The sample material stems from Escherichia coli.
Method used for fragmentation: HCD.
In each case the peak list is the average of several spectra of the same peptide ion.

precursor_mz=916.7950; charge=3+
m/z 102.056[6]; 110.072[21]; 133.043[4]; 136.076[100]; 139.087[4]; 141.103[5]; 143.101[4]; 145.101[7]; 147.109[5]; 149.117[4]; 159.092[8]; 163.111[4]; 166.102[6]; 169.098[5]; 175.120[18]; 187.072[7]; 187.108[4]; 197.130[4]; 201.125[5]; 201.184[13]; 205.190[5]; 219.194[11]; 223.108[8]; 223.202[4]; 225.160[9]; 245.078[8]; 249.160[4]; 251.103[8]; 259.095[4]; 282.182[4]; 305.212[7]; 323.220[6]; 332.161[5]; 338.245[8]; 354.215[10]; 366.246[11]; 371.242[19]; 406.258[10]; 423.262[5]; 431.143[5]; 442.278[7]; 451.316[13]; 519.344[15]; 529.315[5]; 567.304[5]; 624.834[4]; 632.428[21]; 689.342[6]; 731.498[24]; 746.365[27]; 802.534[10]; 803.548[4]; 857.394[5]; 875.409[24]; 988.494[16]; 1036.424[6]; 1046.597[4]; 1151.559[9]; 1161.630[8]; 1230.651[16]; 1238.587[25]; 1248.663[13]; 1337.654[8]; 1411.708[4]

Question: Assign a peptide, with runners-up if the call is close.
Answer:
#1 [iTRAQ8plex]-TILVADEDSYVSYIEGC[Carbamidomethyl]SAPVR: 0.99

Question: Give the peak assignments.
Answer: y1+ (175.120), y3+ (371.242), y4+ (442.278), y5+ (529.315), y6+ (689.342), y7+ (746.365), y8+ (875.409), y9+ (988.494), y10+ (1151.559), y11+ (1238.587), y12+ (1337.654), b1+ (406.258), b2+ (519.344), b3+ (632.428), b4+ (731.498), b5+ (802.534), b7+ (1046.597), b8+ (1161.630), b9+ (1248.663), b10+ (1411.708), y3-NH3+ (354.215), y8-H2O+ (857.394), b9-H2O+ (1230.651), internal AP-CO (141.103), internal AP (169.098), internal AD (187.072), internal VS (187.108), internal PV (197.130), internal SY-CO (223.108), internal DE (245.078), internal SY (251.103), internal ADED (431.143), immonium E (102.056), immonium C(cam) (133.043), immonium Y (136.076), intact tag (305.212), b5+ 13C (803.548)

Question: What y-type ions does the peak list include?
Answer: y1, y3, y4, y5, y6, y7, y8, y9, y10, y11 and y12.

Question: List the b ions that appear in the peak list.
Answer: b1, b2, b3, b4, b5, b7, b8, b9 and b10.

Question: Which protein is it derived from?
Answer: Iron-sulfur cluster assembly protein SufB (sufB, P77522), residues 238 to 259.

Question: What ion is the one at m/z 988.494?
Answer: The peak at m/z 988.494 belongs to y9+, i.e. the last 9 residues (IEGCSAPVR), charge 1+.